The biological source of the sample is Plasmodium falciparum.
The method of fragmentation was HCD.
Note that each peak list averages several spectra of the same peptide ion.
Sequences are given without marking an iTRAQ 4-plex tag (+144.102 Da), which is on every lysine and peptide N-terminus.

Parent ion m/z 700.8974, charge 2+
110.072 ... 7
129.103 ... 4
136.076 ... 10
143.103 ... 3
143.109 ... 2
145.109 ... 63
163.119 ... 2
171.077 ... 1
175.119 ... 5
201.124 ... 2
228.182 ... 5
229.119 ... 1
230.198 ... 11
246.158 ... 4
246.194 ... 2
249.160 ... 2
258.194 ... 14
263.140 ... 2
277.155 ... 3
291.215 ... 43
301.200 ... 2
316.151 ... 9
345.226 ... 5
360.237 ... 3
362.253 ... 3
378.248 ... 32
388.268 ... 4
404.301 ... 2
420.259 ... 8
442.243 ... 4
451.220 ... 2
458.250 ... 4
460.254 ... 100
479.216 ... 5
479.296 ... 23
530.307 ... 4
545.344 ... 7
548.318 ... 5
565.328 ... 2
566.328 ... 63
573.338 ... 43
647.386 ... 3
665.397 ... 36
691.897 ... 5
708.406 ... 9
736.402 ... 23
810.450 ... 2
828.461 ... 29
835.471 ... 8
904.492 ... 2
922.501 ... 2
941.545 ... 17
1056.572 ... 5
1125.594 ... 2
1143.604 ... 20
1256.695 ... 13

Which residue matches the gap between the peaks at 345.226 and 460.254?
Here the gap is 115.028, a match for aspartate (D) with its residue mass of 115.027.

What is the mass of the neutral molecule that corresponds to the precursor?
Mass (neutral) 1399.780 Da, computed as (m/z − 1.00728) × 2.

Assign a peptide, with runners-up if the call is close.
* ISDLYVSTSK (0.99)

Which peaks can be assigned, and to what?
| m/z | ion |
|---|---|
| 460.254 | b3 |
| 566.328 | y4 |
| 145.109 | tag ion |
| 291.215 | y1 |
| 573.338 | b4 |
| 665.397 | y5 |
| 378.248 | y2 |
| 828.461 | y6 |
| 479.296 | y3 |
| 736.402 | b5 |
| 1143.604 | y9 |
| 941.545 | y7 |
| 258.194 | b1 |
| 230.198 | a1 |
| 136.076 | Y immonium |
| 316.151 | int(SDL) |
| 708.406 | a5 |
| 835.471 | b6 |
| 545.344 | a4 |
| 1056.572 | y8 |
| 479.216 | int(SDLY) |
| 548.318 | y4-18 |
| 345.226 | b2 |
| 691.897 | parent-18^2 |
| 442.243 | b3-18 |
| 277.155 | int(LY) |
| 360.237 | y2-18 |
| 647.386 | y5-18 |
| 1125.594 | y9-18 |
| 249.160 | int(LY-28) |
| 201.124 | int(DL-28) |
| 451.220 | int(YVST) |
| 922.501 | b7 |
| 263.140 | int(YV) |
| 904.492 | b7-18 |
| 810.450 | y6-18 |
| 229.119 | int(DL) |

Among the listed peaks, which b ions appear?
b1, b2, b3, b4, b5, b6 and b7.